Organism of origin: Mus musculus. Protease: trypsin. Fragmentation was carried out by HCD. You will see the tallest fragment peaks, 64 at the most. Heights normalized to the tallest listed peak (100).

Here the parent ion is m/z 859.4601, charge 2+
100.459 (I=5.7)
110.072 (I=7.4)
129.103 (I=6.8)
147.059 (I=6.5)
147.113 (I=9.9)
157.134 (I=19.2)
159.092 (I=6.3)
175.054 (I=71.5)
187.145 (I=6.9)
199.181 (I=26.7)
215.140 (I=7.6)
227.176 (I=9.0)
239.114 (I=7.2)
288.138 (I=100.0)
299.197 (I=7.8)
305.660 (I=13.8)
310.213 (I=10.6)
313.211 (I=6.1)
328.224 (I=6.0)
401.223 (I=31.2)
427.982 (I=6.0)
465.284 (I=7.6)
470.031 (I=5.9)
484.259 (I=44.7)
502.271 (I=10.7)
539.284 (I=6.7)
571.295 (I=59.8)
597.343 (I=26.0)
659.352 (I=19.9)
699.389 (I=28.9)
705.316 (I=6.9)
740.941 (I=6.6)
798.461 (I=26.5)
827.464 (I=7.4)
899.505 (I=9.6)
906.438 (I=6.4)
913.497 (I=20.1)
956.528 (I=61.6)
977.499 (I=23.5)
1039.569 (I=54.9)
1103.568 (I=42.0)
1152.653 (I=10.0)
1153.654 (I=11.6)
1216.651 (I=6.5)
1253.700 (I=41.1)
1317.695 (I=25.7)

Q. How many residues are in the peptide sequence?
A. Number of residues: 15.

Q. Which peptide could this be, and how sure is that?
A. [Carbamyl]-MLITIM[Oxidation]GTVKPNANR (90%)

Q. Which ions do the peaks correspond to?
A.
- 571.30: y_5+
- 699.39: y_6+
- 798.46: y_7+
- 899.51: y_8+
- 956.53: y_9+
- 1103.57: y_10+
- 1216.65: y_11+
- 1317.70: y_12+
- 659.35: y_12++
- 175.05: b_1+
- 288.14: b_2+
- 401.22: b_3+
- 502.27: b_4+
- 1039.57: y_10-CH4SO+
- 1152.65: y_11-CH4SO+
- 1253.70: y_12-CH4SO+
- 484.26: b_4-H2O+
- 597.34: b_5-H2O+
- 147.06: a_1+
- 827.46: parent-CH4SO++
- 187.15: int. IT-CO
- 199.18: int. LI-CO
- 215.14: int. IT
- 227.18: int. LI
- 310.21: int. LIT-H2O
- 328.22: int. LIT
- 1153.65: y_11-CH4SO+ isotope